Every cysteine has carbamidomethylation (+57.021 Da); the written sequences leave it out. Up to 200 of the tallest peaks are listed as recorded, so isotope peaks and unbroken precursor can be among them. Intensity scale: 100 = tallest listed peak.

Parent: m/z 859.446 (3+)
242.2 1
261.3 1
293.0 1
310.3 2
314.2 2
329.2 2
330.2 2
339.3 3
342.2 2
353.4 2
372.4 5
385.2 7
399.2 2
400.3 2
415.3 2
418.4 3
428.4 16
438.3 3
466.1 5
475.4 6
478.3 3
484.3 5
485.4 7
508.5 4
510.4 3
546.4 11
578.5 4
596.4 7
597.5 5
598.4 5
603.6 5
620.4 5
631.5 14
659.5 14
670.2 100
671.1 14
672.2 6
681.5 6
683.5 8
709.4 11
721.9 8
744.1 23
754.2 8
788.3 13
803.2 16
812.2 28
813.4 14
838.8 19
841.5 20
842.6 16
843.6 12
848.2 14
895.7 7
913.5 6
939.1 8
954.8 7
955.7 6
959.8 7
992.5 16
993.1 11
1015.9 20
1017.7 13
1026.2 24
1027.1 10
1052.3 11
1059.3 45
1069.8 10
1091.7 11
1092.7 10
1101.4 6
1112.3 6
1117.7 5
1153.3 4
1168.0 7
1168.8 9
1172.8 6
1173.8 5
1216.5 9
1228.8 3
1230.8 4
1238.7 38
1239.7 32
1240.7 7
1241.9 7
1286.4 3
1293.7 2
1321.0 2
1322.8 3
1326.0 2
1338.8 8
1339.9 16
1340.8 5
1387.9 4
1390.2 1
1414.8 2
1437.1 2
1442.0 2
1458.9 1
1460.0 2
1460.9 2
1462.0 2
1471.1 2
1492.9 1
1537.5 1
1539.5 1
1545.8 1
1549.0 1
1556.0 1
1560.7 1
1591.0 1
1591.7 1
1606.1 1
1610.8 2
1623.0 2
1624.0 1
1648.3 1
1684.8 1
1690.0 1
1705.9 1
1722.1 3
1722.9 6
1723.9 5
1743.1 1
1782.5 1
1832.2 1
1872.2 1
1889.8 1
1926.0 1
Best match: VRDLLSEYDFPGDDVPVIAGSALK
How sure: near certain, 99%
Modifications: none | Molecular formula: C116H182N28O38 | Monoisotopic mass: 2575.3170 Da | Organism: Staphylococcus aureus | Measured neutral mass: 2575.316 Da
Ions assigned:
- y4, 418.4
- y5, 475.4
- y6, 546.4
- y7, 659.5
- y9 2+, 428.4
- y10, 954.8
- y11, 1069.8
- y14, 1338.8
- y14 2+, 670.2
- b4, 484.3
- b9, 1091.7
- b10, 1238.7
- b14, 1623.0
- b14 2+, 812.2
- b18 2+, 1015.9
- y4-H2O, 400.3
- b3-H2O, 353.4
- b14-H2O 2+, 803.2
- b10 isotope, 1239.7
- b14 isotope, 1624.0

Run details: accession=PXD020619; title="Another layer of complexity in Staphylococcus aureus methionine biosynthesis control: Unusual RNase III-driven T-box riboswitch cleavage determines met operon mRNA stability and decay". Sampled organism(s): Staphylococcus aureus subsp. aureus str. Newman. Recorded for this sample: strain: Newman; material: cells; medium: chemically defined medium without methionine; treatment: methionine addition after methionine deprivation; dose: 10 mM methionine. The proteins had been digested by trypsin. Fragment m/z values are accurate only to about 0.5.